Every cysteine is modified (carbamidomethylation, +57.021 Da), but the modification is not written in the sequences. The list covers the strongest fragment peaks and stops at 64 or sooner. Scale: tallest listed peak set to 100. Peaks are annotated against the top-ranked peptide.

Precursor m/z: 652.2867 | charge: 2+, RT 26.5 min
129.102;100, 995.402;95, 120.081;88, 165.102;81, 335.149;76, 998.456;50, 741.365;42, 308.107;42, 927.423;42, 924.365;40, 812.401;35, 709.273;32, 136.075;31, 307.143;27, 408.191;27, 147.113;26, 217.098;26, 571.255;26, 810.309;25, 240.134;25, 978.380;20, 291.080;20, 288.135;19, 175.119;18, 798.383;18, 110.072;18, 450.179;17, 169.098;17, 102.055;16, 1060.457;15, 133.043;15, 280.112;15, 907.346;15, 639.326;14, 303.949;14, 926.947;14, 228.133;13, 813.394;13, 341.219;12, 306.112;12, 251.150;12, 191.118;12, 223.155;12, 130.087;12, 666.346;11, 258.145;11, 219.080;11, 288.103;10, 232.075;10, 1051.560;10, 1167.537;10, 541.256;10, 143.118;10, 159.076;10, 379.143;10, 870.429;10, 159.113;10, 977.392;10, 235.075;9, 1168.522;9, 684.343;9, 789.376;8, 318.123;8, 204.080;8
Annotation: 129.102 y1-H2O; 130.087 y1-NH3; 133.043 imm C(cam); 136.075 imm Y; 147.113 y1; 159.076 b2; 288.103 b3-H2O; 306.112 b3; 307.143 y2; 408.191 y3; 571.255 y4; 684.343 y5; 741.365 y6; 812.401 y7; 927.423 y8; 998.456 y9
Proposed peptide: ASM(+15.99)ADAGLYTCK - secure
Mods: oxidation on M3
Chemical formula: C53H86N14O20S2
Theoretical neutral mass: 1302.5584 Da
Precursor error: +0.3 ppm
Explained intensity: 32%
Bond coverage: 10 of 11
Observed mass: 1302.559 Da
Order not fixed by the main ion series: A1-S2

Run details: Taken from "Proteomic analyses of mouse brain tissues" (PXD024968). The sample was obtained from Mus musculus. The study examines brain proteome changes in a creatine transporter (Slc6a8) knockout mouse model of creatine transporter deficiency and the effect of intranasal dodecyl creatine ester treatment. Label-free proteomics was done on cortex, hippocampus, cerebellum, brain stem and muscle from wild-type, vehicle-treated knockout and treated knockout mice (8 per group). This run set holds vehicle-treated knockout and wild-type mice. Proteins were digested with trypsin. Note that the data were acquired on Q Exactive HF with HCD fragmentation.